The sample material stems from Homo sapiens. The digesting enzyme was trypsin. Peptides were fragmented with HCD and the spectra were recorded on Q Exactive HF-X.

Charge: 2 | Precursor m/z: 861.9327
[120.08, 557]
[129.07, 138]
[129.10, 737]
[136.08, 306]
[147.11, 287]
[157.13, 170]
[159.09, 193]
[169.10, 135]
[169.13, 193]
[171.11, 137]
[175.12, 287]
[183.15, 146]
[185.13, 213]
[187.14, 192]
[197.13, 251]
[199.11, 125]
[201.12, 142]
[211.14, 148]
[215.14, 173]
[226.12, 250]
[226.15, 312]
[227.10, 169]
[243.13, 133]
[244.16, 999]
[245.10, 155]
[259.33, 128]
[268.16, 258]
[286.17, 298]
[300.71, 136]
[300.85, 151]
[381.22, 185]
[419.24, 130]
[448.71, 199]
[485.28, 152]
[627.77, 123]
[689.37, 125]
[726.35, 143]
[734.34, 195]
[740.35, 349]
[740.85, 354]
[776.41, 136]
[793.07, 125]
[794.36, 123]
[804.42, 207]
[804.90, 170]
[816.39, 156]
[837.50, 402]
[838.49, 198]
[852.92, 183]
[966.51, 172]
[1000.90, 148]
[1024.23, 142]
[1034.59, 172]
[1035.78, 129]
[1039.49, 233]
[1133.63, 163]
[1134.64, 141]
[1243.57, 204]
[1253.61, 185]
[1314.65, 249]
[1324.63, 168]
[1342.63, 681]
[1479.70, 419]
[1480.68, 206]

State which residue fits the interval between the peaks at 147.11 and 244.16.
They sit 97.05 apart, and that matches proline (P) (residue mass 97.05).

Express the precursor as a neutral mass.
Neutral mass = 2 × (m/z − 1.00728) = 1721.851 Da.

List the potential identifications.
- DLSRFDASFFGVHPK, probability 0.99

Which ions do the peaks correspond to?
- F immonium, 120.08
- y1-H2O, 129.10
- y1, 147.11
- a2, 201.12
- y2-H2O, 226.15
- y2, 244.16
- y3, 381.22
- b6, 734.34
- b13++, 740.35
- b13++ M+1, 740.85
- y14++, 804.42
- precursor-H2O++, 852.92
- b9, 1039.49
- b11, 1243.57
- a12, 1314.65
- b12-H2O, 1324.63
- b12, 1342.63
- b13, 1479.70

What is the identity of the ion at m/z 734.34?
At m/z 734.34: b6, corresponding to the first 6 residues (DLSRFD), charge 1+.

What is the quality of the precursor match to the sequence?
Calc. m/z 861.9336, error -1.0 ppm.

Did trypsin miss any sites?
Yes: after R4 (1 in all).